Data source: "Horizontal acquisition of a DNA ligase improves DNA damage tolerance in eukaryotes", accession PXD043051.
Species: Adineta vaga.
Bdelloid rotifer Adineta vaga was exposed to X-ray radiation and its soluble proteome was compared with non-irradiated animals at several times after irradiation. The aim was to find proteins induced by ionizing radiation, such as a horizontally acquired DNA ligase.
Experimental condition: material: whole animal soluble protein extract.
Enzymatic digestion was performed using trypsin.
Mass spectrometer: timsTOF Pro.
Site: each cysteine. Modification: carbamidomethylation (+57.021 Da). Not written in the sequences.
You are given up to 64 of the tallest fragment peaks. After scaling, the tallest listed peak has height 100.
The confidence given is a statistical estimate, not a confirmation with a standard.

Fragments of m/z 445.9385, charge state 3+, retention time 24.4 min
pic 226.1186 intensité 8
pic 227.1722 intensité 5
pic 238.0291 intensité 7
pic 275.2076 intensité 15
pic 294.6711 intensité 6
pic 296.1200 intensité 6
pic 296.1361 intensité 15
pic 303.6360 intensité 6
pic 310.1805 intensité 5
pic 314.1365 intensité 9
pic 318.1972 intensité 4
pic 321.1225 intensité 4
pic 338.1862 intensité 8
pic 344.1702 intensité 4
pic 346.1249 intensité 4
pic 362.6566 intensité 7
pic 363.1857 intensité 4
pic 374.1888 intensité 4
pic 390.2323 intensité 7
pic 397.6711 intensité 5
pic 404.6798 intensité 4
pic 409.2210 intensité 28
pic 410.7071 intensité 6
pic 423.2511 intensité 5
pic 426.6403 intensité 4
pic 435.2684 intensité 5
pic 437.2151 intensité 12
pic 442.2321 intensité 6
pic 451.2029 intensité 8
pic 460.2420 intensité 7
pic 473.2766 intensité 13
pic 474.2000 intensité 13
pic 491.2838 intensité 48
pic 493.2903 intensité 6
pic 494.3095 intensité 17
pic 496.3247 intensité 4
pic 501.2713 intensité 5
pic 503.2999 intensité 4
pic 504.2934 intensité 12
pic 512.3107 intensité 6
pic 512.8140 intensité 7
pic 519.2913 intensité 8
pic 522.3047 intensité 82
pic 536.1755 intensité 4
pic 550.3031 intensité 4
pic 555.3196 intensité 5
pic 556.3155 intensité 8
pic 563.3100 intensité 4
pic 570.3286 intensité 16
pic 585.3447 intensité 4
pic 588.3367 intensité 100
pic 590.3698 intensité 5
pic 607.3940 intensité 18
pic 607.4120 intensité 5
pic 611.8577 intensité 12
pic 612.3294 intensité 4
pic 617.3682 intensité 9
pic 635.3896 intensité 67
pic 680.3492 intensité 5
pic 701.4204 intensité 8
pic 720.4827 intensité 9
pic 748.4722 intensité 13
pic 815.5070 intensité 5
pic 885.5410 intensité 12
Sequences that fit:
* LLSHAIIPTDKK	99%
Precursor mass error: +1.1 ppm; Matched intensity: 68%; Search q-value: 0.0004; Residues whose order the peaks leave open: S3-H4
Ion assignments:
275.2076 → y2
390.2323 → y3
491.2838 → y4
588.3367 → y5
294.6711 → y5++
701.4204 → y6
885.5410 → y8
555.3196 → y10++
611.8577 → y11++
227.1722 → b2
522.3047 → b5
635.3896 → b6
318.1972 → b6++
748.4722 → b7
473.2766 → y4-H2O
570.3286 → y5-H2O
504.2934 → b5-H2O
494.3095 → a5
607.3940 → a6
296.1361 → internal-SHA
314.1365 → internal-PTD
409.2210 → internal-LSHA
435.2684 → internal-HAII
442.2321 → internal-PTDK